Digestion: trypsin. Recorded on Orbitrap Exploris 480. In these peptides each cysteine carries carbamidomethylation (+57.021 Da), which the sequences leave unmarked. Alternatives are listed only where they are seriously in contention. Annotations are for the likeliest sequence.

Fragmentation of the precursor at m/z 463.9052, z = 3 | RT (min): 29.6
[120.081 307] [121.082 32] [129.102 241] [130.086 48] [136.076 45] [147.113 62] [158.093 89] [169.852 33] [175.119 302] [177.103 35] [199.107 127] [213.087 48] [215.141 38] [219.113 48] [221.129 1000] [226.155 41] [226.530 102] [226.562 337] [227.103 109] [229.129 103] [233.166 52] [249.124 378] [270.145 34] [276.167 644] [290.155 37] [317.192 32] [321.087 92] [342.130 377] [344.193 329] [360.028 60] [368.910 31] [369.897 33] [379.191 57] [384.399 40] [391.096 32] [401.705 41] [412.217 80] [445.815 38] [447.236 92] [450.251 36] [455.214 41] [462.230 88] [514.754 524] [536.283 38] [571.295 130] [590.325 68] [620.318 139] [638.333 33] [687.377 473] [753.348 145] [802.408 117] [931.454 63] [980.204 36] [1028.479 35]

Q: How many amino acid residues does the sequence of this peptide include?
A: 12 residues.

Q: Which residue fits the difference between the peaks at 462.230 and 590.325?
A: The gap equals 128.095 and corresponds to lysine (K), which has a residue mass of 128.095.

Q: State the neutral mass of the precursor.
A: Using (m/z − 1.00728) × 3, the mass is 1388.694 Da.

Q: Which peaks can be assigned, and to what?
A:
| m/z | ion |
|---|---|
| 221.129 | a(2)+ |
| 276.167 | y(2)+ |
| 514.754 | y(9)++ |
| 687.377 | y(6)+ |
| 249.124 | b(2)+ |
| 342.130 | int. PED |
| 344.193 | y(6)++ |
| 120.081 | immonium F |
| 175.119 | y(1)+ |
| 571.295 | y(10)++ |
| 199.107 | int. PE-CO |
| 802.408 | y(7)+ |
| 227.103 | int. PE |
| 158.093 | y(1)-NH3+ |
| 462.230 | y(4)+ |
| 412.217 | int. DPKA |
| 590.325 | y(5)+ |
| 931.454 | y(8)+ |
| 213.087 | int. DP |
| 401.705 | y(7)++ |
| 226.155 | int. PK |
| 455.214 | int. IPED |

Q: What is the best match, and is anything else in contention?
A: TFIPEDPKADTR, probability 99%

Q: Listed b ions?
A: b2.